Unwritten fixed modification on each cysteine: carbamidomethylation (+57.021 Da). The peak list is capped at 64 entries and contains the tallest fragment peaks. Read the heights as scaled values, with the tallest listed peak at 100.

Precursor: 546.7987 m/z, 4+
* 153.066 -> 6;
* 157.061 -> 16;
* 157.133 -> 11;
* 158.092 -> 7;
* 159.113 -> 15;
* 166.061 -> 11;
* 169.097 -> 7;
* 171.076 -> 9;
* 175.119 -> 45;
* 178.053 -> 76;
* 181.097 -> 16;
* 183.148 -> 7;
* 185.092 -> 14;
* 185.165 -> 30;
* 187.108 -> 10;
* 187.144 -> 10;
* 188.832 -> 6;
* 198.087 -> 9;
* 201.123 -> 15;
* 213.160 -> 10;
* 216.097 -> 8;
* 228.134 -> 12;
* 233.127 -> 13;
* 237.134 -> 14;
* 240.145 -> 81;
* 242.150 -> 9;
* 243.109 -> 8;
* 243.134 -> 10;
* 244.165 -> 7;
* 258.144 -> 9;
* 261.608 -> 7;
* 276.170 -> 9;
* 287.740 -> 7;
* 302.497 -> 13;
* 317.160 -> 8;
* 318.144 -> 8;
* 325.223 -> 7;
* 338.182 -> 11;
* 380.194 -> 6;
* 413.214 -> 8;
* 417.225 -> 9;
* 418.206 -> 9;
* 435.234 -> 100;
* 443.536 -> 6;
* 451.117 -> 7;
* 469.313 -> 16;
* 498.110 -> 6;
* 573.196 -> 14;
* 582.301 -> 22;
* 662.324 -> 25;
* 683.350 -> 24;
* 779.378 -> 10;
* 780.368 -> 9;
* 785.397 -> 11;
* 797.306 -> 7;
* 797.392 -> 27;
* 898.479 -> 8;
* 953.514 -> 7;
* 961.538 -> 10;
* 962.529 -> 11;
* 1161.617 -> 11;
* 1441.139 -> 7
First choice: KFTKVEDIIEAINTFPYR (fairly high)
Modifications: none
Molecular formula: C102H158N24O29
Theoretical neutral mass: 2183.1627 Da
Error: +1.4 ppm
Intensity explained: 31%
Backbone bonds with an ion: 8 of 17
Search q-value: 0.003
From protein: Collagen alpha-1(XII) chain (COL12A1, Q99715)
Taxon: Homo sapiens
Interpreted peaks:
435.234	y3+
175.119	y1+
797.392	y6+
683.350	y5+
582.301	y4+
338.182	y2+
961.538	b8+
779.378	y6-H2O+
418.206	y3-NH3+
276.170	b2+
780.368	y6-NH3+
417.225	y3-H2O+
158.092	y1-NH3+

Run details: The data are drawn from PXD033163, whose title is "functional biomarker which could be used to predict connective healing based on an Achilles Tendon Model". The sample is from Homo sapiens. The sample: material: Achilles tendon biopsy; clinical group: acute Achilles tendon rupture; method: C18 nanoLC, Q Exactive HF, data-dependent HCD. Digestion protease: trypsin. Peptides were fragmented with HCD.